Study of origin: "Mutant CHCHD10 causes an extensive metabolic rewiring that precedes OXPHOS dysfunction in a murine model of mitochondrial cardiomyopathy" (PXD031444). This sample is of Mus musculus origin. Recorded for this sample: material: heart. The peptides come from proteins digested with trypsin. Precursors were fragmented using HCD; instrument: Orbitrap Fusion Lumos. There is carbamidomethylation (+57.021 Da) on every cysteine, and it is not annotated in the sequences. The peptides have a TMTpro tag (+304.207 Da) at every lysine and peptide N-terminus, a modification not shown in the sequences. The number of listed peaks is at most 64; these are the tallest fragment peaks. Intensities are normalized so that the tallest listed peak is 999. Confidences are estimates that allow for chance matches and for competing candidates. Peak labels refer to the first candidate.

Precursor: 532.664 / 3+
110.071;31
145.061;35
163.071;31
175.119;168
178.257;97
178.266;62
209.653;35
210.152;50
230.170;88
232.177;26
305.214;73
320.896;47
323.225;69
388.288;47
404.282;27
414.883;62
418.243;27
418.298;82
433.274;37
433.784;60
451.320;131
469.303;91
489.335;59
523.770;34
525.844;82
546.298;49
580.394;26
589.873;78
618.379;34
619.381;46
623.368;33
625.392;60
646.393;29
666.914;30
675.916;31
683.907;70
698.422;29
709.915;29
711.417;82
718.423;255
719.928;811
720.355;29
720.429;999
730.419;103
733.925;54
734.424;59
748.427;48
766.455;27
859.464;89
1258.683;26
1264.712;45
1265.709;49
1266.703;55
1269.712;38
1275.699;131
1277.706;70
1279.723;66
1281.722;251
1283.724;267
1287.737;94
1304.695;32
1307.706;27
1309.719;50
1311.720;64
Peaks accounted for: 175.119 y1, 418.243 y4, 546.298 y5, 730.419 y7, 859.464 y8, 433.784 b2 2+, 469.303 b3 2+, 525.844 b4 2+, 589.873 b5 2+, 625.392 b6 2+, 675.916 b7 2+, 666.914 b7-H2O 2+, 305.214 cleaved tag
Proposed peptide: KEAIQATAR
ID confidence: 0.90
Modifications: only the fixed ones; Share of listed intensity explained: 16%; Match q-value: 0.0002